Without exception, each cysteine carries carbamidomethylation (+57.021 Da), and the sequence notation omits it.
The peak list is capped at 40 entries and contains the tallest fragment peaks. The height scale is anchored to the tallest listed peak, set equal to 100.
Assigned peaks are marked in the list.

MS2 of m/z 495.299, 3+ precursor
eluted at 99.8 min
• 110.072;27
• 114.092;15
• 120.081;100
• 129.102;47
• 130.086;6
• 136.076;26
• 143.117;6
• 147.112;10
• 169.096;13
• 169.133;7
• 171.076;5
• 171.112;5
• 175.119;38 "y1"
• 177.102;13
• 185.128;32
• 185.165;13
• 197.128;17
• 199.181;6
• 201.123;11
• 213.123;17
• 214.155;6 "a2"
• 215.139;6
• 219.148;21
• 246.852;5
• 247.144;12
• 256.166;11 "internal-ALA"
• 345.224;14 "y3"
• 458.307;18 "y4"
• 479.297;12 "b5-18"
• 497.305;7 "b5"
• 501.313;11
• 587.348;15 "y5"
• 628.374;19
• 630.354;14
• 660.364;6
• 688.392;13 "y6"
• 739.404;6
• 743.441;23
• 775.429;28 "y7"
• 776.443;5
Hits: {"QIALAVLSTELAVR": "99%"}
Modifications: none; Formula: C66H118N18O20; Theoretical neutral mass: 1482.8770 Da; Intensity explained: 24%; Backbone bonds with an ion: 7 of 13

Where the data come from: The sample material stems from Homo sapiens. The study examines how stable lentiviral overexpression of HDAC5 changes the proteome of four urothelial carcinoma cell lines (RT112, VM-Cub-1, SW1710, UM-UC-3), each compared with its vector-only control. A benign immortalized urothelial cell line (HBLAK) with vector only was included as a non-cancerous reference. Recorded for this sample: strain: UM-UC-3; material: cultured cells; genotype: empty vector control; health: urothelial carcinoma; medium: DMEM GlutaMAX with 10% fetal calf serum. Protease for the digest: trypsin. The measurements used Q Exactive as the mass spectrometer and HCD for fragmentation.